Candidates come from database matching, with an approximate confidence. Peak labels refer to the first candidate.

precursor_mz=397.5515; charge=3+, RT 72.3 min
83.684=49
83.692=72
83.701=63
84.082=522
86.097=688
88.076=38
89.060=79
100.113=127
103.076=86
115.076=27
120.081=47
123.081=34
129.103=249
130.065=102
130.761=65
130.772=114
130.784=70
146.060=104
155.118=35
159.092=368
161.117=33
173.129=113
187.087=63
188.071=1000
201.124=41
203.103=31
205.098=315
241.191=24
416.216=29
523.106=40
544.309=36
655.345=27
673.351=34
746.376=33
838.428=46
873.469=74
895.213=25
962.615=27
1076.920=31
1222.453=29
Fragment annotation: 205.098: y1 +W, 416.216: b4, 544.309: b5 +K, 673.351: b6 +E, 873.469: b8 +IS, 187.087: y1-18, 655.345: b6-18, 84.082: imm K-17, 86.097: imm L/I, 159.092: imm W
Peptide matches:
1. KSAEKEISLW [secure]
Mods: none
Chemical formula: C54H87N13O17
Calculated monoisotopic mass: 1189.6343 Da
Matched intensity: 43%
Backbone bonds with an ion: 5 of 9
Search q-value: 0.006
Protein's organism: Homo sapiens
Neutral mass: 1189.633 Da

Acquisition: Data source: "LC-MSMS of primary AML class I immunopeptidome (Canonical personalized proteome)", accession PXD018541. The analysed material came from Homo sapiens. The sample: material: leukemic blasts; clinical group: acute myeloid leukemia; extract: MHC class I peptides. No protease digestion was performed before the peptides were measured. The instrument used was Q Exactive HF.